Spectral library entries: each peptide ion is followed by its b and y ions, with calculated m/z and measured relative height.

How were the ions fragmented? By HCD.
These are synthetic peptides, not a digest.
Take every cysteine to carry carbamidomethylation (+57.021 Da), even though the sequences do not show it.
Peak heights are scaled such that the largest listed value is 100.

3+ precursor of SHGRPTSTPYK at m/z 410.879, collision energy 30
147.113 74 y1
225.098 69 b2
310.176 12 y2
407.229 15 y3
412.704 100 b8 2+
503.769 86 y9 2+
542.762 10 b10 2+
824.401 17 b8

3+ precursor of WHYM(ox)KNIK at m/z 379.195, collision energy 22
147.113 42 y1
260.197 9 y2
324.146 19 b2
406.720 48 y6 2+
475.250 100 y7 2+
487.209 14 b3
495.237 17 b7 2+

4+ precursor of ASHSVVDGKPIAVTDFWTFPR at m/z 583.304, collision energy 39
136.589 1 y2 2+
175.119 19 y1
210.124 1 y3 2+
260.648 1 y4 2+
272.172 35 y2
296.135 20 b3
353.687 2 y5 2+
383.167 20 b4
419.240 35 y3
421.235 1 b13 3+
427.221 1 y6 2+
441.227 2 b9 2+
454.917 1 b14 3+
482.236 15 b5
489.754 3 b10 2+
520.288 100 y4
546.296 4 b11 2+
581.304 12 b6
581.814 9 b12 2+
631.349 3 b13 2+
681.872 1 b14 2+
696.331 9 b7
706.367 34 y5
739.386 5 b15 2+
753.353 4 b8
812.920 1 b16 2+
853.436 6 y6
881.448 5 b9
968.462 3 y7
978.500 1 b10
1069.510 1 y8
1091.584 1 b11
1162.621 1 b12